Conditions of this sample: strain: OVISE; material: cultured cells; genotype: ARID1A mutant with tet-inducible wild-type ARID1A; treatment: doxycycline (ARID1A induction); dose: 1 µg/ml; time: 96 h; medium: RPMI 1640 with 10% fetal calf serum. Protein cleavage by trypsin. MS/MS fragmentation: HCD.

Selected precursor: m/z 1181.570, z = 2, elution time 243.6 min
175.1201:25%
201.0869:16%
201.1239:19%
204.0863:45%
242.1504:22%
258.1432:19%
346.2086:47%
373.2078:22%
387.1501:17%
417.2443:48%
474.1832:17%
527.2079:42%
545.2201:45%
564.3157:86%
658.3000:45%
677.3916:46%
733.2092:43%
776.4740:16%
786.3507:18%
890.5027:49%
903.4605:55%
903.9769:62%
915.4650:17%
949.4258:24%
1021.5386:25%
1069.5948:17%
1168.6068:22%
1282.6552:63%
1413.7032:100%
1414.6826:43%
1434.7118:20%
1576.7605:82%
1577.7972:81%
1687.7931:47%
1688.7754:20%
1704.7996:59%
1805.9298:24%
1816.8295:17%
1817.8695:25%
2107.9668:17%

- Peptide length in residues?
  Number of residues: 21.

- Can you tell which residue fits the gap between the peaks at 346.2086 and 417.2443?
  Gap 71.0357: alanine (A), residue mass 71.0371.

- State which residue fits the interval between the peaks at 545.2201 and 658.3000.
  The interval measures 113.0799 and matches leucine or isoleucine (L/I), residue mass 113.0841.

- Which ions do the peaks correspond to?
  y(3)+ +AQK = 346.2086, y(4)+ +A = 417.2443, y(5)+ +F = 564.3157, y(6)+ +I = 677.3916, y(7)+ +V = 776.4740, y(8)+ +N = 890.5027, y(9)+ +M = 1021.5386, y(10)+ +F = 1168.6068, y(11)+ +N = 1282.6552, y(12)+ +M = 1413.7032, y(13)+ +Y = 1576.7605, y(14)+ +Q = 1704.7996, b(4)+ = 387.1501, b(5)+ +S = 474.1832, b(6)+ +A = 545.2201, b(7)+ +L = 658.3000, b(8)+ +Q = 786.3507, b(9)+ +Y = 949.4258, y(2)-NH3+ = 258.1432, y(14)-NH3+ = 1687.7931, b(6)-H2O+ = 527.2079, internal-AE = 201.0869, internal-LQ = 242.1504

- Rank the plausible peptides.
  AAEDSALQYMNFMNVIFAAQK
How sure: confident, 99%

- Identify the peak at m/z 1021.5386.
  m/z 1021.5386 is due to y(9)+, that is, the last 9 residues (MNVIFAAQK), charge 1+.